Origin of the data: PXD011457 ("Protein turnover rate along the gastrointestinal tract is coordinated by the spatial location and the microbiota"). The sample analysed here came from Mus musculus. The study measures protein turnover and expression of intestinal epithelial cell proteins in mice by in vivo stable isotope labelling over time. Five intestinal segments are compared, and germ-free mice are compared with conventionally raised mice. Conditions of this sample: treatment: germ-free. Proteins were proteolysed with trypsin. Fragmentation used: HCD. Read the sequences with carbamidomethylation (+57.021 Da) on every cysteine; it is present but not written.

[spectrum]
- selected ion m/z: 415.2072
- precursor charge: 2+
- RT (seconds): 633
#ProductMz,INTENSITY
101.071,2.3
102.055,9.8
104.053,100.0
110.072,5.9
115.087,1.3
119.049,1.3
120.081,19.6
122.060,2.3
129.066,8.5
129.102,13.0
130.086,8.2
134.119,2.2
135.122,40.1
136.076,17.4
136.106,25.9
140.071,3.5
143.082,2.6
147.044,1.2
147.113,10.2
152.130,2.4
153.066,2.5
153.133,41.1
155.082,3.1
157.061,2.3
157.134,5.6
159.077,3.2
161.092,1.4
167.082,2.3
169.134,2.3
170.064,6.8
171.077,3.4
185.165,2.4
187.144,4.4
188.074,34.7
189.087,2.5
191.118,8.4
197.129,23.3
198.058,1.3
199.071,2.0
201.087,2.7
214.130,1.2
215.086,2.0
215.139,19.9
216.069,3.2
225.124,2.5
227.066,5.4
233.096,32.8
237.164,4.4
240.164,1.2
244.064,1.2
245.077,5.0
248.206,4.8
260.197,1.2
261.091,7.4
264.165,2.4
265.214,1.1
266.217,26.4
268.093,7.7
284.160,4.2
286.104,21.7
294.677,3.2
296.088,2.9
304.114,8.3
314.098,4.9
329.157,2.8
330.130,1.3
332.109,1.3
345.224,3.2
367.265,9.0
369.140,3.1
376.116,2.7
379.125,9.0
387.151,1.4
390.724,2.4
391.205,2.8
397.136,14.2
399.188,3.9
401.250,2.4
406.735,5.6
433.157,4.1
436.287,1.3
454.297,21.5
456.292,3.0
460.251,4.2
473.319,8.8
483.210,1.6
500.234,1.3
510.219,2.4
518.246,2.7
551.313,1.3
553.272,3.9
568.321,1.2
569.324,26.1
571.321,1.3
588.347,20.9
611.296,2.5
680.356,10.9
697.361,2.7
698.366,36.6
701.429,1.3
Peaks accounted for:
y1+	153.133
y2+	266.217
y3+	367.265
y4+	454.297
y5+	569.324
y6+	698.366
b2+	261.091
b3+	376.116
y1-H2O+	135.122
y1-NH3+	136.106
y2-H2O+	248.206
y4-H2O+	436.287
y5-H2O+	551.313
y6-H2O+	680.356
a2+	233.096
internal ST-CO	161.092
internal ST-H2O	171.077
internal TL-CO	187.144
internal ST	189.087
internal TL-H2O	197.129
internal TL	215.139
internal ED-H2O	227.066
internal ED	245.077
internal DST-H2O	286.104
internal DST	304.114
internal EDS-H2O	314.098
internal EDS	332.109
internal EDST	433.157
Imm-E	102.055
Imm-M	104.053
Peptide call: MEDSTLK[Label:13C(6)]
Probability correct: 0.99
Modified residues: a heavy SILAC label on K7
Elemental formula: C27[13C]6H58N8O14S
Theoretical neutral mass: 828.3994 Da
Precursor mass error: +0.5 ppm
Share of listed intensity explained: 60%
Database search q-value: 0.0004
Source protein: Sulfotransferase 1 family member D1 (Sult1d1, Q3UZZ6)
Protein's organism: Mus musculus
Order taken from the database: none